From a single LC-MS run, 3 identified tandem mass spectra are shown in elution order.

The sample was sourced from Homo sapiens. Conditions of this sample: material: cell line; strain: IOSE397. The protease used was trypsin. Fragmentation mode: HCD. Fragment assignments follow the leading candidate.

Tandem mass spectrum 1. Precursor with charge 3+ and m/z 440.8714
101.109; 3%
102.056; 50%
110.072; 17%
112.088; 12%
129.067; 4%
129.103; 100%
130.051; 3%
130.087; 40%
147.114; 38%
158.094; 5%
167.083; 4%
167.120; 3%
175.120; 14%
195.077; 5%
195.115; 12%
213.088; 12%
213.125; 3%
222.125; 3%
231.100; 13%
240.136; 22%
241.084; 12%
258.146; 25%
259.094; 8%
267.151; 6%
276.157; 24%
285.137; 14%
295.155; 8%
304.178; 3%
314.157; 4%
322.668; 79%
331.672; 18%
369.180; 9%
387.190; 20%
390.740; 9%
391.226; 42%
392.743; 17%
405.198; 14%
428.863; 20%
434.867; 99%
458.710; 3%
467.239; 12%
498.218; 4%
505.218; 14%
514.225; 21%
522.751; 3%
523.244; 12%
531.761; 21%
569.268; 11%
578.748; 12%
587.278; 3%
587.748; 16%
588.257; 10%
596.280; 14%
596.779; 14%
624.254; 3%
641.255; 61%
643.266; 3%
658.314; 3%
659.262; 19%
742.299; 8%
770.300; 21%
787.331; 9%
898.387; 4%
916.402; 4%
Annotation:
m/z 147.114: y1 +K
m/z 276.157: y2 +E
m/z 405.198: y3 +E
m/z 267.151: y4^2+ +K
m/z 331.672: y5^2+ +E
m/z 467.239: y7^2+ +RD
m/z 531.761: y8^2+ +E
m/z 596.280: y9^2+ +E
m/z 259.094: b2 +EE
m/z 659.262: b5 +ERD
m/z 916.402: b7 +EK
m/z 458.710: b7^2+
m/z 587.748: b9^2+ +EE
m/z 129.103: y1-18
m/z 130.087: y1-17
m/z 258.146: y2-18
m/z 387.190: y3-18
m/z 322.668: y5-18^2+
m/z 522.751: y8-18^2+
m/z 523.244: y8-17^2+
m/z 587.278: y9-18^2+
m/z 241.084: b2-18
m/z 641.255: b5-18
m/z 770.300: b6-18
m/z 898.387: b7-18
m/z 514.225: b8-18^2+
m/z 578.748: b9-18^2+
m/z 102.056: a1
m/z 231.100: a2
m/z 434.867: parent-18^3+
m/z 101.109: immonium K
m/z 112.088: immonium R-17
m/z 596.779: y9^2+ M+1
Top candidate: EEERDEKEEK
Conf.: 0.99
Modified residues: none
Monoisotopic mass: 1319.5841 Da
Explained intensity: 73%
Bond coverage: 8 of 9
Precursor neutral mass: 1319.592 Da

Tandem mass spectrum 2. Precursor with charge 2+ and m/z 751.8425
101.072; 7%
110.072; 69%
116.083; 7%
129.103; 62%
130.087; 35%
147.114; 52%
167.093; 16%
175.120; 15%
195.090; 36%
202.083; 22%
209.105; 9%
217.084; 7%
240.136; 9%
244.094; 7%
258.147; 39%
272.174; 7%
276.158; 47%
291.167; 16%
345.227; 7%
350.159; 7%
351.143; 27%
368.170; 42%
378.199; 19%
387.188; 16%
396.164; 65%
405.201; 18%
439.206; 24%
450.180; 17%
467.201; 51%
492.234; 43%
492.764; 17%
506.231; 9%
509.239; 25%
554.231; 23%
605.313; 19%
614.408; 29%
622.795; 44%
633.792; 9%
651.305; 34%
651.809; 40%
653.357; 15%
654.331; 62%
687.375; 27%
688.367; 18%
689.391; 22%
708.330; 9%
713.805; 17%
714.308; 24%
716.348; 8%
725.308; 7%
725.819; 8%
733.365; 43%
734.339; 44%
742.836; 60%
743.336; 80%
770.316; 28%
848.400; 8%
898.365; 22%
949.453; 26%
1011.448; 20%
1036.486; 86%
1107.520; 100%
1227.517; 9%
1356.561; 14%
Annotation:
m/z 147.114: y1 +K
m/z 276.158: y2 +E
m/z 405.201: y3 +E
m/z 492.234: y4 +S
m/z 605.313: y5 +L
m/z 733.365: y6 +Q
m/z 848.400: y7 +D
m/z 949.453: y8 +T
m/z 1036.486: y9 +S
m/z 1107.520: y10 +A
m/z 622.795: y11^2+ +H
m/z 651.305: y12^2+ +G
m/z 708.330: y13^2+ +N
m/z 202.083: b2 +SN
m/z 396.164: b4 +GH
m/z 467.201: b5 +A
m/z 554.231: b6 +S
m/z 770.316: b8 +TD
m/z 898.365: b9 +Q
m/z 1011.448: b10 +L
m/z 506.231: b10^2+
m/z 1227.517: b12 +SE
m/z 1356.561: b13 +E
m/z 129.103: y1-18
m/z 130.087: y1-17
m/z 258.147: y2-18
m/z 387.188: y3-18
m/z 716.348: y6-17
m/z 450.180: b5-17
m/z 368.170: a4
m/z 439.206: a5
m/z 742.836: parent-18^2+
m/z 743.336: parent-17^2+
m/z 167.093: int(GH-28)
m/z 195.090: int(GH)
m/z 209.105: int(HA)
m/z 217.084: int(TD)
m/z 244.094: int(DQ)
m/z 101.072: immonium Q
m/z 110.072: immonium H
m/z 651.809: y12^2+ M+1
Top candidate: SNGHASTDQLSEEK
Conf.: 0.99
Modified residues: none
Monoisotopic mass: 1501.6645 Da
Explained intensity: 76%
Bond coverage: 13 of 13
Precursor neutral mass: 1501.670 Da

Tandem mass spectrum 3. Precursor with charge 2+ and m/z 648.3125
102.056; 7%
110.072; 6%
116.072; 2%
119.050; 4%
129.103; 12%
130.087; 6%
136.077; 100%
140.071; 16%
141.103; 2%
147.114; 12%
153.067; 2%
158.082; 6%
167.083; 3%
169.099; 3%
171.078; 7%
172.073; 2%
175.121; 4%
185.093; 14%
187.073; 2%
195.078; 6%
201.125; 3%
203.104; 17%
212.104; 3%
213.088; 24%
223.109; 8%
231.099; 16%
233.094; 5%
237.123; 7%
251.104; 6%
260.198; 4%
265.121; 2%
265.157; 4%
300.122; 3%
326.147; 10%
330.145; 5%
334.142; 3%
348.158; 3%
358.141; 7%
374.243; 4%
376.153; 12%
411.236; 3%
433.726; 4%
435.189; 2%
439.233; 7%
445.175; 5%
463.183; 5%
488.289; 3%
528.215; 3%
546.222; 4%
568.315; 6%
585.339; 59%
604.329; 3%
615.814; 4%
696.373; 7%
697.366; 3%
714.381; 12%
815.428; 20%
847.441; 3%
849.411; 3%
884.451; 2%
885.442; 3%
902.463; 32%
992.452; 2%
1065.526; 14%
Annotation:
m/z 147.114: y1 +K
m/z 260.198: y2 +L
m/z 374.243: y3 +N
m/z 488.289: y4 +N
m/z 585.339: y5 +P
m/z 714.381: y6 +E
m/z 815.428: y7 +T
m/z 902.463: y8 +S
m/z 1065.526: y9 +Y
m/z 231.099: b2 +Q(deam)T
m/z 129.103: y1-18
m/z 130.087: y1-17
m/z 568.315: y5-17
m/z 696.373: y6-18
m/z 884.451: y8-18
m/z 885.442: y8-17
m/z 213.088: b2-18
m/z 376.153: b3-18
m/z 463.183: b4-18
m/z 102.056: a1
m/z 203.104: a2
m/z 212.104: int(PN)
m/z 223.109: int(YS-28)
m/z 233.094: int(YS-18)
m/z 237.123: int(TY-28)
m/z 251.104: int(YS)
m/z 265.121: int(TY)
m/z 326.147: int(PNN)
m/z 439.233: int(PNNL)
m/z 136.077: immonium Y
Top candidate: Q(deam)TYSTEPNNLK
Conf.: 0.99
Modified residues: deamidation on Q1
Monoisotopic mass: 1294.6041 Da
Explained intensity: 74%
Bond coverage: 9 of 10
Precursor neutral mass: 1294.610 Da